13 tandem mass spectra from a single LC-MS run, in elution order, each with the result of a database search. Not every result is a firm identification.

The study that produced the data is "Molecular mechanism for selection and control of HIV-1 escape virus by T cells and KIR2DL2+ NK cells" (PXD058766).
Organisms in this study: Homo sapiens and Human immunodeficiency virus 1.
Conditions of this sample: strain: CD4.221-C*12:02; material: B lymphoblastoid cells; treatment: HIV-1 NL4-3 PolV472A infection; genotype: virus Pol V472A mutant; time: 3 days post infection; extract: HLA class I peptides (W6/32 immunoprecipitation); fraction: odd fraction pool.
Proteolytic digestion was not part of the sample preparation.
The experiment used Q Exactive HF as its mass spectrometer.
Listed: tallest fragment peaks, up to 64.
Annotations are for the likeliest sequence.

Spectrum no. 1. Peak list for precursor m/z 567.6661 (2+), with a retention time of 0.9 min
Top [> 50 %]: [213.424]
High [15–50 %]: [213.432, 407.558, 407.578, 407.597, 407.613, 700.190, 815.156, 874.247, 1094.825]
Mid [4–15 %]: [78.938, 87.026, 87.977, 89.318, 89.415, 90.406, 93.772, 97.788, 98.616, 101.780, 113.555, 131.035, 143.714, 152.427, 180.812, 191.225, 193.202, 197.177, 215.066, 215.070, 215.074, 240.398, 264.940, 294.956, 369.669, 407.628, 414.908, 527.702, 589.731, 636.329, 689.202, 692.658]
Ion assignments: nothing assigned
Top hit: not identified

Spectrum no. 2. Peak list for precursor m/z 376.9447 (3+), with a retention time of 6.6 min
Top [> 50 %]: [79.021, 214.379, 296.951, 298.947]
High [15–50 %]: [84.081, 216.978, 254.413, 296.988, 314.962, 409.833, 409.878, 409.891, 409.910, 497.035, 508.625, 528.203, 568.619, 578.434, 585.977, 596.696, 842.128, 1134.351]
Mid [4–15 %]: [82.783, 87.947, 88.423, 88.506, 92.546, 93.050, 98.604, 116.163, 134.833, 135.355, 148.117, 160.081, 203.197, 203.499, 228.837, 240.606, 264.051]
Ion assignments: nothing assigned
Top hit: unknown

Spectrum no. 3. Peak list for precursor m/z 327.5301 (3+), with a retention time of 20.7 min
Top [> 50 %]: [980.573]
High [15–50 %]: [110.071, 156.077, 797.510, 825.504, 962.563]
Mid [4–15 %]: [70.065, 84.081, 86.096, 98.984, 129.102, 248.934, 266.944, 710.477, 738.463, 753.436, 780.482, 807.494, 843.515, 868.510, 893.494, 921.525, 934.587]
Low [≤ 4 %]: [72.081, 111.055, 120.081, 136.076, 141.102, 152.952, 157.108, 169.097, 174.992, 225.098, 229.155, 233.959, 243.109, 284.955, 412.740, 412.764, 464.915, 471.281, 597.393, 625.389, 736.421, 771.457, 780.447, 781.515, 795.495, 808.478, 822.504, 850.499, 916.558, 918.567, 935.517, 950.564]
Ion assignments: 86.096 = immonium L/I, 110.071 = immonium H, 156.077 = y1, 225.098 = y2-H2O, 243.109 = y2, 412.740 = y8 2+, 753.436 = y7, 797.510 = a8, 807.494 = b8-H2O, 808.478 = b8-NH3, 825.504 = b8, 980.573 = prec
Top hit: RARLIGASH, 0.90 / RRQLALSH, 0.10
Modified residues: none; Bond coverage: 4 of 8; Stretches of unproven order: R3-A7

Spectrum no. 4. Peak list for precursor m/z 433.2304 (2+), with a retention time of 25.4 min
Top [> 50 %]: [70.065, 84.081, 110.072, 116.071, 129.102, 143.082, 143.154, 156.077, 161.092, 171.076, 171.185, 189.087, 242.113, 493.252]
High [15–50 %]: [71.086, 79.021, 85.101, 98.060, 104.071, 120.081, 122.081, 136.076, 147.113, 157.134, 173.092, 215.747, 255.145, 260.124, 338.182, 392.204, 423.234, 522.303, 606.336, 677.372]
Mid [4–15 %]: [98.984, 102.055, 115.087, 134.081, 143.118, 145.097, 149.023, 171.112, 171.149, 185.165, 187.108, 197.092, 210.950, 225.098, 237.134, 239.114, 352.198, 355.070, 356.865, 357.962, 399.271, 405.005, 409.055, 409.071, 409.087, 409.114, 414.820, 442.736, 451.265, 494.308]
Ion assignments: 110.072 = immonium H, 145.097 = internal TA-CO, 156.077 = y1, 161.092 = a2, 171.076 = b2-H2O, 173.092 = internal TA, 189.087 = b2, 237.134 = y2-H2O, 239.114 = internal TH, 242.113 = b3-H2O, 255.145 = y2, 260.124 = b3, 338.182 = internal THV, 352.198 = internal ITH, 392.204 = y3, 423.234 = internal AITH, 451.265 = internal ITHV, 493.252 = y4, 606.336 = y5, 677.372 = y6
Top hit: STAITHVH, 0.98
Modified residues: none; Bond coverage: 6 of 7; Stretches of unproven order: S1-T2

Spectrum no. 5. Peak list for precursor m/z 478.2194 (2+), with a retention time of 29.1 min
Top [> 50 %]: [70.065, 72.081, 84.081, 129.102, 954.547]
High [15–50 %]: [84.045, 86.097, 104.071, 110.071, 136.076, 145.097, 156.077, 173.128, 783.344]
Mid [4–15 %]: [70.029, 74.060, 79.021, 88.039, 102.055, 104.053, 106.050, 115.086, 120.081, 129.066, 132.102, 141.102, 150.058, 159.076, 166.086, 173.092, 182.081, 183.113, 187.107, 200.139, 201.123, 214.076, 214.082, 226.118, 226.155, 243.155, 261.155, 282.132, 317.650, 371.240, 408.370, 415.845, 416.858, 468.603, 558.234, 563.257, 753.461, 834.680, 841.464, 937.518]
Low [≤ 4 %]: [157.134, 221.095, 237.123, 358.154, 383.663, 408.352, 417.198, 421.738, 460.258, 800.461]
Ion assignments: 70.065 = immonium P, 74.060 = a1, 84.045 = immonium E-H2O, 102.055 = immonium E, 104.053 = immonium M, 110.071 = immonium H, 145.097 = a2, 150.058 = y1, 173.092 = b2, 221.095 = y2, 358.154 = y3, 383.663 = y7-NH3 2+, 558.234 = y5, 563.257 = internal PQAEH, 783.344 = y7
Top hit: TAPQAEHAM, 0.75

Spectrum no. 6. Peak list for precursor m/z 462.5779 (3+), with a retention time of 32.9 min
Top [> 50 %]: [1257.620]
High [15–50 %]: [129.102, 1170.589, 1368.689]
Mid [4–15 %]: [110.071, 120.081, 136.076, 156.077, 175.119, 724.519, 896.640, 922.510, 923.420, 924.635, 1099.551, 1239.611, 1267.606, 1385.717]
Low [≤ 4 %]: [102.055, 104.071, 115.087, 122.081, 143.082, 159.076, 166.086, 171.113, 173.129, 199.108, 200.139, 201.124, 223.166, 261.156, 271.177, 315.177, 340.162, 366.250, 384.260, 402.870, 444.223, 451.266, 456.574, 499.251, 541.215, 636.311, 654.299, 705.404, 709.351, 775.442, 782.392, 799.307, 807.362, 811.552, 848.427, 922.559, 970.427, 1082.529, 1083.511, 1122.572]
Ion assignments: 102.055 = immonium E, 120.081 = immonium F, 136.076 = immonium Y, 159.076 = internal SA, 175.119 = y1, 199.108 = b2-NH3, 271.177 = y2-NH3, 451.266 = y3, 456.574 = prec-H2O 3+, 709.351 = y5, 848.427 = y6-NH3, 1082.529 = y8-NH3, 1099.551 = y8, 1170.589 = y9, 1239.611 = y10-H2O, 1257.620 = y10, 1385.717 = prec
Top hit: KSASFREEYIR, 0.98
Modified residues: none; Bond coverage: 6 of 10; Stretches of unproven order: S4-R6, Y9-I10

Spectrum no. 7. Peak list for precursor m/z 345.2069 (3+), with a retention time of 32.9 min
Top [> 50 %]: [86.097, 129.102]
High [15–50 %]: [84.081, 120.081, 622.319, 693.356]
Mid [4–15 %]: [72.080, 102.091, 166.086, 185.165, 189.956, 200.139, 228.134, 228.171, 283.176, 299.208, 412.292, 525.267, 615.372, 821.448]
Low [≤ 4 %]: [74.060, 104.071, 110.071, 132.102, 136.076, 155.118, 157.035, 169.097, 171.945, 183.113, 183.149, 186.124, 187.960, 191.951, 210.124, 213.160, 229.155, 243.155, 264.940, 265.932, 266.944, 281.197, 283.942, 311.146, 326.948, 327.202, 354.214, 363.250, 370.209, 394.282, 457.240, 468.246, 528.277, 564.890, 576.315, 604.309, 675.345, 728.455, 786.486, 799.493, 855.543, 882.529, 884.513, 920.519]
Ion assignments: 72.080 = immonium V, 84.081 = immonium K-NH3, 86.097 = immonium L/I, 120.081 = immonium F, 166.086 = y1, 169.097 = internal AP, 185.165 = a2, 186.124 = internal GK, 200.139 = internal KA, 213.160 = b2, 228.171 = internal VK, 283.176 = internal PGK, 299.208 = internal VKA, 354.214 = internal KAPG, 370.209 = internal PGKS, 394.282 = b4-H2O, 412.292 = b4, 457.240 = internal PGKSS, 468.246 = y4, 525.267 = y5, 604.309 = y6-H2O, 622.319 = y6, 675.345 = y7-H2O, 693.356 = y7, 821.448 = y8, 920.519 = y9
Top hit: LVKAPGKSSF, 0.99
Modified residues: none; Bond coverage: 7 of 9; Stretches of unproven order: K7-S9

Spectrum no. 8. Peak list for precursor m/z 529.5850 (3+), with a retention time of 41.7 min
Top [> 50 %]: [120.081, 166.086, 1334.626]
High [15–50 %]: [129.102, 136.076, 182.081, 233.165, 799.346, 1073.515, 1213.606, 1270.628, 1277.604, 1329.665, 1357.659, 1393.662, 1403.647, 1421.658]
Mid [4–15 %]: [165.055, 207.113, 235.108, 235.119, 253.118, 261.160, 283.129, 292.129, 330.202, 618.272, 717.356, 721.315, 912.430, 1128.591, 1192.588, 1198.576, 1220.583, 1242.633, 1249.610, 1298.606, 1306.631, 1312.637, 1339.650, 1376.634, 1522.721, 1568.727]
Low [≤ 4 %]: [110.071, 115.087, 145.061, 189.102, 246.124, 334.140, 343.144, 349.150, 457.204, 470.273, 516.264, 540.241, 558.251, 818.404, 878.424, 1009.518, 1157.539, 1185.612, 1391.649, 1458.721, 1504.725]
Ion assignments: 120.081 = immonium F, 145.061 = internal GS, 166.086 = y1, 235.108 = y2-H2O, 253.118 = y2, 292.129 = y3-H2O, 349.150 = y4-H2O, 470.273 = b4, 1009.518 = b9-CH4SO, 1073.515 = b9, 1192.588 = a10, 1213.606 = b11-CH4SO, 1220.583 = b10, 1249.610 = a11, 1270.628 = b12-CH4SO, 1277.604 = b11, 1306.631 = a12, 1334.626 = b12, 1357.659 = b13-CH4SO, 1393.662 = a13, 1403.647 = b13-H2O, 1421.658 = b13
Top hit: RAIEM(+15.99)ERGNFGGSF, 0.90
Modified residues: oxidation on M5; Bond coverage: 6 of 13; Stretches of unproven order: R1-E4, M5-N9

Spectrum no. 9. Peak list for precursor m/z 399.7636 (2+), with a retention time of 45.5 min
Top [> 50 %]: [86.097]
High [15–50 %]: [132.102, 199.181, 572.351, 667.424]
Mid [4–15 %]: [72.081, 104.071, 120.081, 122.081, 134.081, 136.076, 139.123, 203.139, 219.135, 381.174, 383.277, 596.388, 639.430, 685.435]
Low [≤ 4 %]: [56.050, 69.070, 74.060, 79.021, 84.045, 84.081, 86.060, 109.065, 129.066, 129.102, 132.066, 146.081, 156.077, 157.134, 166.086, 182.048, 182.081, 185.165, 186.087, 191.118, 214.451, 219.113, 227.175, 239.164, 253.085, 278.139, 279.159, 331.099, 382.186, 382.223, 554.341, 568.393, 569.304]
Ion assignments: 72.081 = immonium V, 86.097 = immonium L/I, 129.066 = internal GA, 132.102 = y1, 186.087 = internal GGA, 199.181 = a2, 203.139 = y2, 227.175 = b2, 383.277 = b3, 568.393 = a6, 572.351 = y6, 596.388 = b6, 639.430 = a7, 667.424 = b7, 685.435 = y7
Top hit: IIRVGGAL, 0.85
Modified residues: none; Bond coverage: 5 of 7; Stretches of unproven order: V4-G6

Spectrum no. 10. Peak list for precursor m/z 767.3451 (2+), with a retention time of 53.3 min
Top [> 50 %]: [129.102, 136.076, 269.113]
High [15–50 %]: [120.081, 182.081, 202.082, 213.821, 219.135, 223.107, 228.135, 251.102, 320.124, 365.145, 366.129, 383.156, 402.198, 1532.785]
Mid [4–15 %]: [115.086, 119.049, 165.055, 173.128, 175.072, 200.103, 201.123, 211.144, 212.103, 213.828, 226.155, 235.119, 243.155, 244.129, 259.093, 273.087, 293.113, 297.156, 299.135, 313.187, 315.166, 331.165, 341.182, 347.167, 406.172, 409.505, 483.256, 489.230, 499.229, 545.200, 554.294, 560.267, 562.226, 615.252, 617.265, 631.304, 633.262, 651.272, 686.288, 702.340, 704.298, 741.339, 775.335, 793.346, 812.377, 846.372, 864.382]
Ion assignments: 136.076 = immonium Y, 173.128 = internal SL-CO, 175.072 = b2, 182.081 = y1, 200.103 = internal QA, 201.123 = internal SL, 202.082 = internal NS, 228.135 = internal LN, 251.102 = y2-H2O, 269.113 = y2, 297.156 = internal SLN-H2O, 315.166 = internal SLN, 320.124 = b3-H2O, 365.145 = y3-H2O, 366.129 = y3-NH3, 383.156 = y3, 402.198 = internal SSLN, 406.172 = internal YGGQ, 562.226 = b6-H2O, 633.262 = b7-H2O, 651.272 = b7, 704.298 = b8-H2O, 741.339 = y7, 775.335 = b9-H2O, 793.346 = b9, 812.377 = y8, 846.372 = b10-H2O, 864.382 = b10
Top hit: SSYGGQAAAASSLNSY, 0.99
Modified residues: none; Bond coverage: 8 of 15; Stretches of unproven order: Y3-A7, S11-L13

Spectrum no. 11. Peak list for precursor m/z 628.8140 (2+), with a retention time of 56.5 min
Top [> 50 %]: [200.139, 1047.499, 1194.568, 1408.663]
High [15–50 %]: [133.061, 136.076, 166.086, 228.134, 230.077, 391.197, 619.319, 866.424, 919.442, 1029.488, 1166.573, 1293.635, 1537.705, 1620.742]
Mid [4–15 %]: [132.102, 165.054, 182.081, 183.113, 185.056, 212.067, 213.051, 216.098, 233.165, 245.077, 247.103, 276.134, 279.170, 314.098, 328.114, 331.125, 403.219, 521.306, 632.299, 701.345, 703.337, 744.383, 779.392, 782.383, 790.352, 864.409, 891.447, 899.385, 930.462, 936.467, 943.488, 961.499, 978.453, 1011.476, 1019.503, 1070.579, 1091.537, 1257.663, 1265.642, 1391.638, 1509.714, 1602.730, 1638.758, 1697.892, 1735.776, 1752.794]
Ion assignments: 136.076 = immonium Y, 166.086 = y1, 200.139 = a2, 228.134 = b2, 279.170 = y2, 391.197 = b3, 521.306 = y5, 779.392 = y7, 866.424 = y8, 978.453 = b9, 1011.476 = y9-H2O, 1029.488 = y9, 1091.537 = b10
Top hit: NLYSEEGKGIF, 0.95
Modified residues: none; Bond coverage: 6 of 10; Stretches of unproven order: N1-L2, G7-G9

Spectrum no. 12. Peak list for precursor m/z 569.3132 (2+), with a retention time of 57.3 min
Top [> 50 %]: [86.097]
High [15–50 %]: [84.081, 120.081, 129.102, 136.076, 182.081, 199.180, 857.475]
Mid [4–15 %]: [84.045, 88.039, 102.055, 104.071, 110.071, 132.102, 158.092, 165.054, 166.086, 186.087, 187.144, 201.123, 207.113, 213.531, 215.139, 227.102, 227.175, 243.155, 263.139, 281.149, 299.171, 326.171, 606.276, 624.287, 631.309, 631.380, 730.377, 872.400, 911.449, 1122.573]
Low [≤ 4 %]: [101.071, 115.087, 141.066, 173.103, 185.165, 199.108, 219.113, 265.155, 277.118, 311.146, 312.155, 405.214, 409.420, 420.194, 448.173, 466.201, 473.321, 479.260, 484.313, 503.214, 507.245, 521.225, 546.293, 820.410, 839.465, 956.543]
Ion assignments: 84.045 = immonium E-H2O, 84.081 = immonium K-NH3, 86.097 = immonium L/I, 102.055 = immonium E, 120.081 = immonium F, 136.076 = immonium Y, 182.081 = y1, 199.108 = internal PE-CO, 199.180 = a2, 227.102 = internal PE, 227.175 = b2, 263.139 = y2-H2O, 277.118 = internal EF, 281.149 = y2, 326.171 = internal PEV, 405.214 = internal KEF, 484.313 = b4, 503.214 = internal EFPE, 507.245 = y4, 631.380 = b5, 839.465 = b7-H2O, 857.475 = b7, 911.449 = y7, 956.543 = b8
Top hit: IIKEFPEVY, 0.90
Modified residues: none; Bond coverage: 5 of 8; Stretches of unproven order: K3-E4, P6-E7

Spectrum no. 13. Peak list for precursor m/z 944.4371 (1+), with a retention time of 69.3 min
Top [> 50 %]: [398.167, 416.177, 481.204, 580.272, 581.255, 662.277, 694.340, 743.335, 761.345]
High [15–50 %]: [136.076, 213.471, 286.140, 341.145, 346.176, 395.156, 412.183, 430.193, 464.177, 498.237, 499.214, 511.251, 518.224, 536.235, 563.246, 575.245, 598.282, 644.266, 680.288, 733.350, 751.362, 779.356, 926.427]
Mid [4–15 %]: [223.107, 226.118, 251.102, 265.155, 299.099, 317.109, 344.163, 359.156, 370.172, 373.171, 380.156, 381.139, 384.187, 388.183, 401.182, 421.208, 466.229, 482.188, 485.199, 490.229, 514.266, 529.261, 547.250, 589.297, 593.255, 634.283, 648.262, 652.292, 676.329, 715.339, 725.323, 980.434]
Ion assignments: 136.076 = immonium Y, 265.155 = y2, 317.109 = internal SGDG, 359.156 = internal DGSV, 421.208 = b4, 518.224 = b5-H2O, 536.235 = b5, 563.246 = y6-H2O, 575.245 = b6-H2O, 581.255 = y6, 593.255 = b6, 652.292 = a7, 662.277 = b7-H2O, 680.288 = b7, 751.362 = a8, 761.345 = b8-H2O, 779.356 = b8, 926.427 = prec-H2O
Top hit: IYSGDGSVF, 0.95
Modified residues: none; Bond coverage: 6 of 8; Stretches of unproven order: I1-S3